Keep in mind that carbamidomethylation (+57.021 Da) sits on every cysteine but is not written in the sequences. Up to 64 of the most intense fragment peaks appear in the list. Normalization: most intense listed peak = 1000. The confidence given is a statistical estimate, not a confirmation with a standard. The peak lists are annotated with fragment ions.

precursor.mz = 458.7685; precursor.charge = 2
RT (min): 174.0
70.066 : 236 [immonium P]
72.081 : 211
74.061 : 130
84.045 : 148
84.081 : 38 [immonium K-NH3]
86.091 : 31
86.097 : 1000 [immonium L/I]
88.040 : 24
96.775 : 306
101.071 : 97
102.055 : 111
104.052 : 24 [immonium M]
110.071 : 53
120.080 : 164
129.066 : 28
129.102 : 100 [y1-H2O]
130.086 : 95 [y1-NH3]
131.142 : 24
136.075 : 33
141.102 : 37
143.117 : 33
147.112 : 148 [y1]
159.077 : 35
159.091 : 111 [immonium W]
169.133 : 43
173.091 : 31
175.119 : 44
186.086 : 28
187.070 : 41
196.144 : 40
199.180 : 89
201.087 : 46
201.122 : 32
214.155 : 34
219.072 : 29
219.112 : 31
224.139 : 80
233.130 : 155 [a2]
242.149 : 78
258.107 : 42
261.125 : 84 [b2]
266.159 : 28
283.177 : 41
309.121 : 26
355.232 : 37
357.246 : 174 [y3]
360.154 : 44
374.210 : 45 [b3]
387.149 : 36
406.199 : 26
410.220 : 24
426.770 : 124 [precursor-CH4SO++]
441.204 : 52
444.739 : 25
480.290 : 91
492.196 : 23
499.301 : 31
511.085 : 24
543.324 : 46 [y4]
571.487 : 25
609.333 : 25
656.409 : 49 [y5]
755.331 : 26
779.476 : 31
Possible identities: {"M[+15.9949]LLWPIK": "95%"}
Chemical formula: C45H73N9O9S | Calculated monoisotopic mass: 915.5252 Da | Precursor mass error: -3.0 ppm | Matched intensity: 47% | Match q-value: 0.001 | Neutral mass: 915.522 Da | Stretches of unproven order: M1-L2, P5-I6

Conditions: Experimental condition: organism: Synechococcus; treatment: cyanophage infection. Proteolytic enzyme: trypsin. Precursors were fragmented using HCD; instrument: Q Exactive.